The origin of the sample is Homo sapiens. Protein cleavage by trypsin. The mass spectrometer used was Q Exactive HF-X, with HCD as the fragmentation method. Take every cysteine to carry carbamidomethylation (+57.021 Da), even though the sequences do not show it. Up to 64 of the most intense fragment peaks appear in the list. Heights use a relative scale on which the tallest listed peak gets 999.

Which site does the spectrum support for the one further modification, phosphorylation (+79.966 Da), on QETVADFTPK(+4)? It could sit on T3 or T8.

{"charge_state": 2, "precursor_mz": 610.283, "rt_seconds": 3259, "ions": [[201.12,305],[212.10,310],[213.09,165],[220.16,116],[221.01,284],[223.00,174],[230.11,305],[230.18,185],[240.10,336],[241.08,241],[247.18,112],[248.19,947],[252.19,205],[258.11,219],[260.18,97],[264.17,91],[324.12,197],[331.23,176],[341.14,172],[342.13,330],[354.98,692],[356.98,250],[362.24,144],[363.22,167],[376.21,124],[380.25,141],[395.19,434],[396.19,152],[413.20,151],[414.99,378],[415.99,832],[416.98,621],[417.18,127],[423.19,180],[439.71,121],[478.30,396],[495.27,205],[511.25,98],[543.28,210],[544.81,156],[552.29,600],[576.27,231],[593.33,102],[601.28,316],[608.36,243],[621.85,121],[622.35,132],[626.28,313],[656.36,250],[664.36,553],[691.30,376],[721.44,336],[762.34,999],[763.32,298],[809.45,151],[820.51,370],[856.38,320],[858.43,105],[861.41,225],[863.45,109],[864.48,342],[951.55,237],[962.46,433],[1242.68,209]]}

Site = T8; peptide = QETVADFT(ph)PK(+4). The evidence from y4 at 576.27, y5 at 691.30 and y6 at 762.34 fits T8 and not T3.

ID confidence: near certain
Peak assignments:
m/z 248.19: y2
m/z 576.27: y4
m/z 691.30: y5
m/z 762.34: y6
m/z 861.41: y7
m/z 962.46: y8
m/z 258.11: b2
m/z 230.18: y2-H2O
m/z 331.23: y3-H3PO4
m/z 478.30: y4-H3PO4
m/z 593.33: y5-H3PO4
m/z 664.36: y6-H3PO4
m/z 864.48: y8-H3PO4
m/z 240.10: b2-H2O
m/z 241.08: b2-NH3
m/z 341.14: b3-H2O
m/z 342.13: b3-NH3
m/z 511.25: b5-H2O
m/z 626.28: b6-H2O
m/z 230.11: a2
m/z 601.28: precursor-H2O²⁺